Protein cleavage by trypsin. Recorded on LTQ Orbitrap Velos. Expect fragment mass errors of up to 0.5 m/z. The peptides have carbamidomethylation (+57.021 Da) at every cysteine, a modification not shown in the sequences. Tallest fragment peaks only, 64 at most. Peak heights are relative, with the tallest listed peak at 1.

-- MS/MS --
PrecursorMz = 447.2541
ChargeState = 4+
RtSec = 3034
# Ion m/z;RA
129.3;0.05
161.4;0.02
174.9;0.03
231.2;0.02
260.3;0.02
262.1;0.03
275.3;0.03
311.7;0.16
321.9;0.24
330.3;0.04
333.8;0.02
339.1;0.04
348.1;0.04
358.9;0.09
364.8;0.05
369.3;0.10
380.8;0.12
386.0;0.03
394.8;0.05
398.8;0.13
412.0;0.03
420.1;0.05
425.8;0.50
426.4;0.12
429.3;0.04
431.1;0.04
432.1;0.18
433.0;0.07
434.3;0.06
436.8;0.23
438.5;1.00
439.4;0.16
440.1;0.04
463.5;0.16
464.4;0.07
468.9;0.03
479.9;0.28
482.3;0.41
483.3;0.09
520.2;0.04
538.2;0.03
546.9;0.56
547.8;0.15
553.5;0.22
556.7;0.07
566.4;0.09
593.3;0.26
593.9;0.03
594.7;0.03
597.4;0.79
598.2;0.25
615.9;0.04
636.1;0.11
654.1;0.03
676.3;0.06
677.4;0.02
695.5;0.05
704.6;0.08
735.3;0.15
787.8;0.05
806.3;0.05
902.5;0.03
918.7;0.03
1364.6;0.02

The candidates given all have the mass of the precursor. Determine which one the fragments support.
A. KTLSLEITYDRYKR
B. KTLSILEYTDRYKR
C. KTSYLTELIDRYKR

Select C (KTSYLTELIDRYKR). Totals of matched b and y ions: 7 for A, 8 for B and 20 for C.

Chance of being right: 0.99
Marked peaks: y4 2+ (311.7), y7 3+ (321.9), y5 2+ (369.3), y9 3+ (398.8), y6 2+ (425.8), b8 2+ (468.9), y7 2+ (482.3), y8 2+ (546.9), y13 3+ (553.5), b5 (593.3), y9 2+ (597.4), y10 2+ (654.1), b6-H2O (676.3), y11 2+ (735.3)